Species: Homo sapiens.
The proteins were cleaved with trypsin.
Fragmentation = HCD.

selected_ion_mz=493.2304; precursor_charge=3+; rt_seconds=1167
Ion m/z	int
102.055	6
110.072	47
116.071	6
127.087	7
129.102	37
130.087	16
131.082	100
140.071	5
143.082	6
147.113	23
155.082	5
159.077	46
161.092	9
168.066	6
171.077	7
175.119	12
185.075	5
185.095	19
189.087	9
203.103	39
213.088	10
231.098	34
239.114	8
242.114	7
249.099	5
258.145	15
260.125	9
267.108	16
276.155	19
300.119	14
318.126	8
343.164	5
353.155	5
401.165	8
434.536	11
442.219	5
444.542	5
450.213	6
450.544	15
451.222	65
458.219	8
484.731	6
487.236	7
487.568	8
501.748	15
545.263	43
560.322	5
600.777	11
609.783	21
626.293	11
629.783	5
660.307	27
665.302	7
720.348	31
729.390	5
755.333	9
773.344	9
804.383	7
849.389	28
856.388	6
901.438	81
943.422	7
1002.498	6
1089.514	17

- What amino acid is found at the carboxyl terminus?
  K = lysine.

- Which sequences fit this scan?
  SATESTPGERGEEK 0.99

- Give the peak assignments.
  102.055 (imm. E) | 127.087 (internal PG-28) | 129.102 (y1-18) | 130.087 (y1-17) | 131.082 (a2) | 147.113 (y1) | 155.082 (internal PG) | 159.077 (b2) | 161.092 (internal ST-28) | 171.077 (internal ST-18) | 189.087 (internal ST) | 203.103 (y3^2) | 213.088 (internal TE-18) | 231.098 (internal TE) | 242.114 (b3-18) | 258.145 (y2-18) | 260.125 (b3) | 276.155 (y2) | 343.164 (internal STPG) | 442.219 (y8-18^2) | 451.222 (y8^2) | 501.748 (y9^2) | 545.263 (y10^2) | 600.777 (y11-18^2) | 609.783 (y11^2) | 626.293 (internal PGERGE) | 660.307 (y12^2) | 804.383 (y7) | 901.438 (y8) | 1089.514 (y10)

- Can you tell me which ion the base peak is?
  It is a2 at m/z 131.082: the first 2 residues (SA), charge 1+, minus CO.